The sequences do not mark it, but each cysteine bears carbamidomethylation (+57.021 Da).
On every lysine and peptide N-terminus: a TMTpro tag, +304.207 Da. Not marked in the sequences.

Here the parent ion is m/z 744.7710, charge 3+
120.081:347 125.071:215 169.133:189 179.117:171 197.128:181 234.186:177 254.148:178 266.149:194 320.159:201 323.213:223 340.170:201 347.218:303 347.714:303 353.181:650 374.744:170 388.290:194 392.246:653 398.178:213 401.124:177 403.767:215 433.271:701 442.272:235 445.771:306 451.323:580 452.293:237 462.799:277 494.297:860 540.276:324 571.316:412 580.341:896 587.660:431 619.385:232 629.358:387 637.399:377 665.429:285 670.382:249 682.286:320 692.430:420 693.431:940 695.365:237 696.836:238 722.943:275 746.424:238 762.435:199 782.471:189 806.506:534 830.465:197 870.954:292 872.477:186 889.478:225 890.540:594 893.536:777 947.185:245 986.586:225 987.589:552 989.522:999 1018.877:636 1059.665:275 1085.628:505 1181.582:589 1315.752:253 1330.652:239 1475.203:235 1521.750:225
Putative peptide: QFLISPPASPPVGWK 0.99
Bonds covered: 10 of 14; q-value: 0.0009; Stretches of unproven order: P6-S9, P11-V12
Labelled peaks: 120.081 -> Imm-F, 254.148 -> int PVG, 266.149 -> int PPA, 347.714 -> y3^2, 353.181 -> int SPPA, 433.271 -> b1, 445.771 -> y5^2, 451.323 -> y1, 494.297 -> y6^2, 580.341 -> b2, 619.385 -> y2-H2O, 637.399 -> y2, 665.429 -> a3, 670.382 -> y10^2, 693.431 -> b3, 806.506 -> b4, 890.540 -> y5, 893.536 -> b5, 987.589 -> y6

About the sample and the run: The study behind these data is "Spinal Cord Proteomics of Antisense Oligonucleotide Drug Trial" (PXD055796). Sample organism: Homo sapiens. Proteolytic enzyme: trypsin. Instrument: Orbitrap Astral (fragmentation by HCD).